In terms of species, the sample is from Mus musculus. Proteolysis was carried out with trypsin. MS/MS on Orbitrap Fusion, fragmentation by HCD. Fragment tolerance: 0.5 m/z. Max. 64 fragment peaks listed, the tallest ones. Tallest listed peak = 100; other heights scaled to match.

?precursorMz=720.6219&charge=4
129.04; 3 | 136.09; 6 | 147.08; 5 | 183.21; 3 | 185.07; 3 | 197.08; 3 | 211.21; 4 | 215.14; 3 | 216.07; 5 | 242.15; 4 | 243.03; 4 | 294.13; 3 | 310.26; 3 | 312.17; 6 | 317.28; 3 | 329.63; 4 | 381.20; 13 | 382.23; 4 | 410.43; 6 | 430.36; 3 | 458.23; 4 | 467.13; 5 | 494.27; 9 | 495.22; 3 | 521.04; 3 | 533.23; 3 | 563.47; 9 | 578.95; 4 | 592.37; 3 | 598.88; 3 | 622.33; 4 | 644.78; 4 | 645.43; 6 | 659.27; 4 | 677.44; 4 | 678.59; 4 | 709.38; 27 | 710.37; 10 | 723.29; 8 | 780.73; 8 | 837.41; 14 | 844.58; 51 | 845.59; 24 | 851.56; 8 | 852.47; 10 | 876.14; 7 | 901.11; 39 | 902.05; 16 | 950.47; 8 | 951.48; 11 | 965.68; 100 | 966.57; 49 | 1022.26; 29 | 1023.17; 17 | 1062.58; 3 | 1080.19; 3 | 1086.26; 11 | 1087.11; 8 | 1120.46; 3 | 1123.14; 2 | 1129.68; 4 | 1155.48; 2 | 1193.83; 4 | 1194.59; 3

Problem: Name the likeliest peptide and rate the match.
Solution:
#1 SEISELRRTMQNLEIELQSQLSM[+15.9949]K - 99%

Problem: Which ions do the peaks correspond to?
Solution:
147.08 y1
294.13 y2
381.20 y3
382.23 y3 M+1
494.27 y4
495.22 y4 M+1
563.47 b14+++
622.33 y5
659.27 b6
709.38 y6
710.37 y6 M+1
723.29 b12++
837.41 y7
844.58 b14++
901.11 b15++
950.47 y8
965.68 b16++
1022.26 b17++
1062.58 y9-NH3
1086.26 b18++
1129.68 b19++
1193.83 b20++

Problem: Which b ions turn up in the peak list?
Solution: b6, b12, b14, b15, b16, b17, b18, b19 and b20.